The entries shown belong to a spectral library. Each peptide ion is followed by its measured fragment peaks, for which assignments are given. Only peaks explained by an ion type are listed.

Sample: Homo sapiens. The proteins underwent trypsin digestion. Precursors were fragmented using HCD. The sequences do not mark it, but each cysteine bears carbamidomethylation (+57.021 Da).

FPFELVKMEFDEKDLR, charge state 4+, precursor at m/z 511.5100
(1182.5526 76) (y(9));
(922.4590 53) (y(7));
(775.3911 42) (y(6));
(660.3658 56) (y(5));
(655.8226 52) (y(10)²⁺);
(487.2559 55) (int PFEL);
(403.2304 81) (y(3));
(390.2040 35) (int FEL);
(374.1716 60) (int PFE);
(321.6820 115) (y(5)-H2O²⁺);
(288.2031 375) (y(2));
(277.1177 85) (int FE);
(249.1232 75) (int FE-CO);
(245.1297 92) (b(2));
(217.1340 236) (a(2));
(175.1194 161) (y(1));
(120.0813 1000) (imm. F);
(104.0535 43) (imm. M);
(102.0555 60) (imm. E)
Confidence in the match: 99%